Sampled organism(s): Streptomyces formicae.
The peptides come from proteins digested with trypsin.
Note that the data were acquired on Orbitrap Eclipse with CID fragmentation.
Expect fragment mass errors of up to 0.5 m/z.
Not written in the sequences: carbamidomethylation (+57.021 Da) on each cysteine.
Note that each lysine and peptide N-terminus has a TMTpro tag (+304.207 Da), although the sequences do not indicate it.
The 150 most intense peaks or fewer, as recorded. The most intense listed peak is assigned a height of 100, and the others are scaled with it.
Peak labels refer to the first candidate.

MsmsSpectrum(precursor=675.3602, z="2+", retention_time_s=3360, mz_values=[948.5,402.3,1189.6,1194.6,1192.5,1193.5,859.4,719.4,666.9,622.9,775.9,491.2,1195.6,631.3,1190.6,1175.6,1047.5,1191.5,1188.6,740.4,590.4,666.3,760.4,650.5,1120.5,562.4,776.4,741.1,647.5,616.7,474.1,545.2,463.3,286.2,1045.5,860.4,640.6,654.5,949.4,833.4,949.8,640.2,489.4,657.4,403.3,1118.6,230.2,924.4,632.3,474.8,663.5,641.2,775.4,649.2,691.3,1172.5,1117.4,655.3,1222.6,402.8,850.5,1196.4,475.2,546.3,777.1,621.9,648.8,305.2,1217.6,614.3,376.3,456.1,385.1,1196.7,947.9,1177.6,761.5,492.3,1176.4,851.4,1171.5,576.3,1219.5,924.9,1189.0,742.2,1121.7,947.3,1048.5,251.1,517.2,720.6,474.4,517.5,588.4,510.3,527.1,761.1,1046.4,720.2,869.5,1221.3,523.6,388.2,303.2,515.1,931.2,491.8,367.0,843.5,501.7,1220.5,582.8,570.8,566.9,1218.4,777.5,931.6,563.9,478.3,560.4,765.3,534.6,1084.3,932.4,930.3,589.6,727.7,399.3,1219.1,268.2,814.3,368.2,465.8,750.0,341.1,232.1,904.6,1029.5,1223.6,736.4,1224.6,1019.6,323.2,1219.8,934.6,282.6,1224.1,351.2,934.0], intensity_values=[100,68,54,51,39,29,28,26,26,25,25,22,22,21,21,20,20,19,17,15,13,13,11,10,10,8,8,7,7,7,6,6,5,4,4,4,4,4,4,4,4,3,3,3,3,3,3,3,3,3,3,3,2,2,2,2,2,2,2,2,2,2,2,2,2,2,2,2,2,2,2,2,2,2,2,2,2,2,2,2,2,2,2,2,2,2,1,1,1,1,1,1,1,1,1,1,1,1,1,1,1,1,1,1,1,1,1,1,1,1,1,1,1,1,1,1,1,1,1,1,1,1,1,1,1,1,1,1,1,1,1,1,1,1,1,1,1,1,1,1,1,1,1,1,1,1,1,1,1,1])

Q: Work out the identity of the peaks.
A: y3 +VQR at 402.3, y5 +ND at 631.3, y6 +E at 760.4, y7 +V at 859.4, b1 +W at 491.2, b2 +V at 590.4, b3 +E at 719.4, b4 +N at 833.4, b5 +D at 948.5, b6 +V at 1047.5, b7 +Q at 1175.6, y2-17 at 286.2, a1 at 463.3, a2 at 562.4, precursor-18^2+ at 666.3, y5 M+1 at 632.3, b3 M+1 at 720.2, y7 M+1 at 860.4, b5 M+1 at 949.4, b6 M+1 at 1048.5, b7 M+1 at 1176.4

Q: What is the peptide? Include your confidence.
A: WVENDVQR
Match probability: 0.99

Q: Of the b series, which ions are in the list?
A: b1, b2, b3, b4, b5, b6 and b7.